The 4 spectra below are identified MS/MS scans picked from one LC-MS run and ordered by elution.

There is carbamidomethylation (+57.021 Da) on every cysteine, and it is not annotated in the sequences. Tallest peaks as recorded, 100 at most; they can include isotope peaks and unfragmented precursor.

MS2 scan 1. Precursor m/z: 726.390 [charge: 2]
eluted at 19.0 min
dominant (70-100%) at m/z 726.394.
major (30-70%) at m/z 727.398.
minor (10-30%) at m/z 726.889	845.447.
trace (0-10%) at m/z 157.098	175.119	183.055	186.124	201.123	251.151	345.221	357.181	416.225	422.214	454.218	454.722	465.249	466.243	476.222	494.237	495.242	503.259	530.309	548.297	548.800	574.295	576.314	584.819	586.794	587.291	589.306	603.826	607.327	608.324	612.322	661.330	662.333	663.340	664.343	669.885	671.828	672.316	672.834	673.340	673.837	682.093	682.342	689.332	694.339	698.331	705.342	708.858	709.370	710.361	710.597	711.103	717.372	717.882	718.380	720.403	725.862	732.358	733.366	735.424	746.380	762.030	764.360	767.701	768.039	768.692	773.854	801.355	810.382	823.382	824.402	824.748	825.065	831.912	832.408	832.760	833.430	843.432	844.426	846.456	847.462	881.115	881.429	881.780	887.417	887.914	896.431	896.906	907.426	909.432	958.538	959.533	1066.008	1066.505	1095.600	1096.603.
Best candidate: Q(deam)VQHILASASPSGR
Posterior probability: 90%
Chemical formula: C61H102N20O21; Theoretical neutral mass: 1450.7528 Da; Explained intensity: 28%; Order not shown by the fragments: Q1-V2, P11-G13
Ions assigned: y(1) (175.119) | y(4) (416.225) | y(5) (503.259) | y(6) (574.295) | y(7) (661.330) | y(8) (732.358) | y(9) (845.447) | y(10) (958.538) | y(11) (1095.600) | y(11)++ (548.297) | y(12)++ (612.322) | b(3) (357.181) | b(4) (494.237) | b(5) (607.327) | b(6) (720.403) | y(12)-NH3++ (603.826) | b(4)-H2O (476.222) | b(5)-H2O (589.306) | a(2) (201.123) | a(4) (466.243) | prec-H2O++ (717.372) | prec-NH3++ (717.882) | int HI (251.151) | b(4) isotope (495.242) | y(11)++ isotope (548.800) | prec-NH3++ isotope (718.380) | y(8) isotope (733.366) | y(9) isotope (846.456) | y(9) 2nd isotope (847.462) | y(11) isotope (1096.603)

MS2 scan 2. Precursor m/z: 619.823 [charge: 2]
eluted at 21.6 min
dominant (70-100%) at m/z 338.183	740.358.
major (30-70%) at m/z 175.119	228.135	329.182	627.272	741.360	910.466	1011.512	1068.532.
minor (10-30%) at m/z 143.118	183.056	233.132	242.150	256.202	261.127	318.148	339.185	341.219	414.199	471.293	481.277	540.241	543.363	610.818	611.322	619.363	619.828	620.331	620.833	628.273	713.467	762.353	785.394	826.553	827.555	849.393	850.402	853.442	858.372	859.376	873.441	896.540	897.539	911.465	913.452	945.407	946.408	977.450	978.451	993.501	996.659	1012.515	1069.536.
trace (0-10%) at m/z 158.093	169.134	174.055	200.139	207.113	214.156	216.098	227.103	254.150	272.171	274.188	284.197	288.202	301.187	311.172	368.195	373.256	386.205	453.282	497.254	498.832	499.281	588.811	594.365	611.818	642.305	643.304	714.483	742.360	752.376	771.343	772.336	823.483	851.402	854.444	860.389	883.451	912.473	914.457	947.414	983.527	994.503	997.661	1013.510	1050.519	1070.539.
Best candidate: (ac)-KGTGLLSSDYR
Posterior probability: 99%
Chemical formula: C53H87N15O19; Theoretical neutral mass: 1237.6303 Da; Explained intensity: 57%; Order not shown by the fragments: S8-D9
Ions assigned: y(1) (175.119) | y(2) (338.183) | y(4) (540.241) | y(5) (627.272) | y(6) (740.358) | y(7) (853.442) | y(8) (910.466) | y(9) (1011.512) | y(10) (1068.532) | b(2) (228.135) | b(3) (329.182) | b(4) (386.205) | y(1)-NH3 (158.093) | y(9)-H2O (993.501) | y(9)-H2O++ (497.254) | y(10)-H2O (1050.519) | b(3)-H2O (311.172) | b(4)-H2O (368.195) | b(5)-H2O (481.277) | b(6)-H2O (594.365) | b(9)-H2O (883.451) | a(1) (143.118) | a(2) (200.139) | a(3) (301.187) | prec-H2O++ (610.818) | int GTG (216.098) | int GLL (284.197) | y(2) isotope (339.185) | prec-H2O++ isotope (611.322) | prec-H2O++ 2nd isotope (611.818) | y(5) isotope (628.273) | y(6) isotope (741.360) | y(6) 2nd isotope (742.360) | y(7) isotope (854.444) | y(8) isotope (911.465) | y(8) 2nd isotope (912.473) | y(9)-H2O isotope (994.503) | y(9) isotope (1012.515) | y(9) 2nd isotope (1013.510) | y(10) isotope (1069.536) | y(10) 2nd isotope (1070.539)

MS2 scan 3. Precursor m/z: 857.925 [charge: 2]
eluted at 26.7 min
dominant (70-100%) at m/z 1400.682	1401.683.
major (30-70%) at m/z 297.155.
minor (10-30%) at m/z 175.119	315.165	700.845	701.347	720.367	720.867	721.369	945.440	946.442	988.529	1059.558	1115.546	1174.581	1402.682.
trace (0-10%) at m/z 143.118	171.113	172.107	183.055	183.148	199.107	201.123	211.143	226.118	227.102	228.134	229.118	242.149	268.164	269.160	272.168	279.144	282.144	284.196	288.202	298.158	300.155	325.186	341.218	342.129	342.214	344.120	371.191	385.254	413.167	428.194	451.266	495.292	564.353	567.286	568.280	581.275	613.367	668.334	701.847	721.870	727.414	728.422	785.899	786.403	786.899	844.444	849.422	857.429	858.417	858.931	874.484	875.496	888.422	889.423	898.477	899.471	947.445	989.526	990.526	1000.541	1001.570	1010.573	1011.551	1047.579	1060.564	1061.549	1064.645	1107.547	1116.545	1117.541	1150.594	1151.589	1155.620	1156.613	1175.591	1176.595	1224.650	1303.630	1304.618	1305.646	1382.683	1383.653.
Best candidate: (ac)-GSKPEDANFYLYLR
Posterior probability: 90%
Close rivals: GSK(ac)PEDANFYLYLR (prob. 5%)
These differ only in where the modification sits.
Chemical formula: C79H115N19O24; Theoretical neutral mass: 1713.8362 Da; Explained intensity: 56%; Order not shown by the fragments: G1-K3
Ions assigned (best match): y(1) (175.119) | y(2) (288.202) | y(3) (451.266) | y(4) (564.353) | y(5) (727.414) | y(6) (874.484) | y(7) (988.529) | y(8) (1059.558) | y(9) (1174.581) | y(10) (1303.630) | y(11) (1400.682) | y(11)++ (700.845) | b(3) (315.165) | y(11)-H2O (1382.683) | y(11)-NH3 (1383.653) | b(3)-H2O (297.155) | prec-NH3++ (849.422) | int PE-CO (199.107) | int PE (227.102) | int PED (342.129) | int PEDA (413.167) | b(3)-H2O isotope (298.158) | y(11)++ isotope (701.347) | y(11)++ 2nd isotope (701.847) | y(5) isotope (728.422) | y(7) isotope (989.526) | y(7) 2nd isotope (990.526) | y(8) isotope (1060.564) | y(9) isotope (1175.591) | y(9) 2nd isotope (1176.595) | y(11) isotope (1401.683) | y(11) 2nd isotope (1402.682)

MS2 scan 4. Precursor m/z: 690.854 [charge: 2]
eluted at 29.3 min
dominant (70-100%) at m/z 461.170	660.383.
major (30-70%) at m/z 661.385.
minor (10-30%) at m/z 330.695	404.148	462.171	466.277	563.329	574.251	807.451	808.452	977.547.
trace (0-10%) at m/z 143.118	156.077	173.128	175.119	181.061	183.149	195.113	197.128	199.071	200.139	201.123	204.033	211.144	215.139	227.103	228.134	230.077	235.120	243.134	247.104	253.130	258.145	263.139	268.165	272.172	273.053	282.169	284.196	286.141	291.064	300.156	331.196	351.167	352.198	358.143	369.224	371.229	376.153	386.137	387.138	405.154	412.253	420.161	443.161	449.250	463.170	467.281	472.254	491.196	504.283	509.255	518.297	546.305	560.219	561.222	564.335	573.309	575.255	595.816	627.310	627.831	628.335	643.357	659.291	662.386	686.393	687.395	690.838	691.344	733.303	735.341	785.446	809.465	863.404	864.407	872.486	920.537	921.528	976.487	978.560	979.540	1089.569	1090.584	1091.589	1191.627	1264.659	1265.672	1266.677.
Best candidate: (carb)-CSLGLFPPPPPR
Posterior probability: 90%
Chemical formula: C63H97N17O16S; Theoretical neutral mass: 1379.7020 Da; Explained intensity: 45%; Order not shown by the fragments: C1-L3
Ions assigned: y(1) (175.119) | y(2) (272.172) | y(3) (369.224) | y(4) (466.277) | y(5) (563.329) | y(6) (660.383) | y(6)++ (330.695) | y(7) (807.451) | y(8) (920.537) | y(9) (977.547) | y(3)-NH3 (352.198) | y(4)-NH3 (449.250) | y(5)-NH3 (546.305) | y(6)-NH3 (643.357) | int SLG (258.145) | int LGL (284.196) | int SLGL (371.229) | y(6)++ isotope (331.196) | y(4) isotope (467.281) | y(5) isotope (564.335) | y(6) isotope (661.385) | y(6) 2nd isotope (662.386) | y(7) isotope (808.452)

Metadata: In terms of species, the sample is from Homo sapiens. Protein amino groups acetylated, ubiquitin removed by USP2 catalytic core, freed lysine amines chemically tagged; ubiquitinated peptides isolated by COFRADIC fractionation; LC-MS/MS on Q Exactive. Recorded for this sample: run type: fraction series; strain: Jurkat; material: cell lysate; extract: ubiquitinated peptides (COFRADIC enrichment); method: Q Exactive. The peptides come from proteins digested with trypsin. Fragmentation was done with HCD.